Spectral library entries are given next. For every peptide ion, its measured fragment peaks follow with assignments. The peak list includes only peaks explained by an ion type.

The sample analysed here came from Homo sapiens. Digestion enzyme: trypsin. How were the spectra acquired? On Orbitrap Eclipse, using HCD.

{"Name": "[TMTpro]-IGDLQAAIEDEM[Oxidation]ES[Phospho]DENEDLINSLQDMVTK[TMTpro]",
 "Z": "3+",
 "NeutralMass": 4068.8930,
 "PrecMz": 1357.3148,
 "peakList": {"183.112": [7, "SL-H2O internal"], "201.122": [11, "SL internal"], "202.081": [8, "NS internal"], "226.081": [12, "EN-H2O internal"], "242.149": [8, "LQ internal"], "244.092": [18, "EN internal"], "297.155": [10, "INS-H2O internal"], "305.214": [30, "cleaved tag"], "315.165": [8, "INS internal"], "357.176": [10, "DLQ internal"], "359.118": [12, "DEN internal"], "390.303": [16, "a1+"], "418.298": [32, "b1+"], "451.319": [59, "y1+"], "475.319": [14, "b2+"], "552.366": [100, "y2+"], "590.346": [99, "b3+"], "651.434": [30, "y3+"], "703.429": [28, "b4+"], "782.475": [22, "y4+"], "803.490": [9, "a5+"], "831.487": [78, "b5+"], "874.530": [7, "a6+"], "897.499": [24, "y5+"], "902.523": [65, "b6+"], "973.560": [75, "b7+"], "1025.561": [18, "y6+"], "1086.644": [41, "b8+"], "1138.640": [10, "y7+"], "1215.688": [13, "b9+"], "1225.677": [7, "y8+"], "1330.712": [13, "b10+"], "1339.715": [16, "y9+"], "1459.752": [7, "b11+"]}}
Certainty: 90%